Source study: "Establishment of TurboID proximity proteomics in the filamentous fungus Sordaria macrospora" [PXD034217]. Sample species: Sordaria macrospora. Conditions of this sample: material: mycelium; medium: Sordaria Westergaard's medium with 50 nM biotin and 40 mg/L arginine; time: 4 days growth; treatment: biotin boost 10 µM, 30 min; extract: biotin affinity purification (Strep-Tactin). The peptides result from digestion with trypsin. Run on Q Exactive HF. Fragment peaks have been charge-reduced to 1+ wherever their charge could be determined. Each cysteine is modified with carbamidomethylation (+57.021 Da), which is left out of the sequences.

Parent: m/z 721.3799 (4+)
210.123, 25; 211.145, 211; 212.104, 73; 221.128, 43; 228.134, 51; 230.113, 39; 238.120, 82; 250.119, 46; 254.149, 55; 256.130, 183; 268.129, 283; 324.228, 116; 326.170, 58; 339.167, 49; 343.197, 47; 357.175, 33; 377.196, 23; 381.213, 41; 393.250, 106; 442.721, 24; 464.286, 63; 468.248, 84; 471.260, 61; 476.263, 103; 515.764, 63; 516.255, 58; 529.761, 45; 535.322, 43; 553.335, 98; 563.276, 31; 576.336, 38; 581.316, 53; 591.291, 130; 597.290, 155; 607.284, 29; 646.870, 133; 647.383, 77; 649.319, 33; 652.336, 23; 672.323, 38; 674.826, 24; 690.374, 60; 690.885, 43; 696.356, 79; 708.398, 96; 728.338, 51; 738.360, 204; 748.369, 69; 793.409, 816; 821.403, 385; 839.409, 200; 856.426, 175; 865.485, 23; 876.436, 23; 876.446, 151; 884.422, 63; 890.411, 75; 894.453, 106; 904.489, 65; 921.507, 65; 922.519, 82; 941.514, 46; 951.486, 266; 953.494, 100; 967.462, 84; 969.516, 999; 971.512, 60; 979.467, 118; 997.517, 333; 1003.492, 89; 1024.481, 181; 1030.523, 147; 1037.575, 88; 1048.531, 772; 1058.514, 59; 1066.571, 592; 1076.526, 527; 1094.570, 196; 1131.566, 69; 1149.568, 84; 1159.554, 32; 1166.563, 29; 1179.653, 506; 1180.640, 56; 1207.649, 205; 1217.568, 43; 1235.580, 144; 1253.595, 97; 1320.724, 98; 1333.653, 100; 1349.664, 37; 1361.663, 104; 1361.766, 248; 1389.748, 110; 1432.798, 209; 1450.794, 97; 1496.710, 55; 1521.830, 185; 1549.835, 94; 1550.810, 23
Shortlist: {"KLGHSEFGLPILSAAPS(fo)TPGTPVESSFK": 0.70, "KLGHSEFGLPILSAAPST(fo)PGTPVESSFK": 0.05}
Measured neutral mass: 2881.490 Da
Ion assignments for the leading candidate:
969.516	b9
793.409	y7
1048.531	y10
1066.571	b10
1179.653	b11
951.486	y9
1361.766	b13-H2O
211.145	internal-LP
1432.798	b14-H2O
839.409	b8-NH3
1521.830	b15
256.130	internal-TPG
856.426	b8
597.290	y5
876.446	y8-H2O
1030.523	y10-H2O
646.870	b12^2
324.228	internal-LPI
894.453	y8
1361.663	y13
476.263	b9-H2O^2
553.335	internal-PILSAA
1450.794	b14
1149.568	y11
468.248	y4
238.120	internal-TPG-H2O
696.356	y6
212.104	internal-SAA-H2O
1131.566	y11-H2O
515.764	y10-H2O^2
516.255	y10-NH3^2
326.170	internal-PVE
581.316	b11-H2O^2
343.197	internal-LSAA
381.213	y3
230.113	internal-SAA
672.323	y13-H2O^2
357.175	internal-TPGT
210.123	b4-NH3^2
652.336	b6